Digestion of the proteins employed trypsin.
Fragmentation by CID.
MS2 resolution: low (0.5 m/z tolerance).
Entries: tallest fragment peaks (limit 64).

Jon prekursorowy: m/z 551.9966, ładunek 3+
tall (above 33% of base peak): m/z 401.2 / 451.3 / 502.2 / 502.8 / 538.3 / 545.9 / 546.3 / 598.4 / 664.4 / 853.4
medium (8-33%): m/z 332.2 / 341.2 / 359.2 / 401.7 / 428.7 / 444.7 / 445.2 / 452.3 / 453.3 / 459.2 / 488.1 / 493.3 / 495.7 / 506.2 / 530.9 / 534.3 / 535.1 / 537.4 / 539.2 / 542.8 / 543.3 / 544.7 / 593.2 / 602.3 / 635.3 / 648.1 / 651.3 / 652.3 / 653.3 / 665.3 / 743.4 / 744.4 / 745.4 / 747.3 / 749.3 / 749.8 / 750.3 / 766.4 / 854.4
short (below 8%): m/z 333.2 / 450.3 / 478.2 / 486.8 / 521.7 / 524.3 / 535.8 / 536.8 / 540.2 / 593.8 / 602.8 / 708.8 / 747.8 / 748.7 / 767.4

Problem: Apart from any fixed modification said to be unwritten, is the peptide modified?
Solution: Yep: a TMTpro tag on the N-terminus and a TMTpro tag on K9.

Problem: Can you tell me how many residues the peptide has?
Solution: It has 9 residues.

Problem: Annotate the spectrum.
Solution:
y1	451.3
y2	538.3
y3	651.3
y4	766.4
y5	853.4
y6++	495.7
b3	664.4
b4++	401.2
b5++	444.7
b6++	502.2
b8++	602.8
y6-H2O++	486.8
precursor-H2O+++	545.9
y2 isotope	539.2
b3 isotope	665.3
y4 isotope	767.4
y5 isotope	854.4

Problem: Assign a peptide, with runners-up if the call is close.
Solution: (+304.21)-FVIHSDLSK(+304.21) 99%

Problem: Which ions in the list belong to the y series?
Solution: y1, y2, y3, y4, y5 and y6.

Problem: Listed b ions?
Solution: b3, b4, b5, b6 and b8.

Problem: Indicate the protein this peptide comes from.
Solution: Gamma-tubulin complex component 5 (TUBGCP5, Q96RT8), residues 72 to 80.

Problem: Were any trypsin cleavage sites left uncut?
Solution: Missed cleavages: none.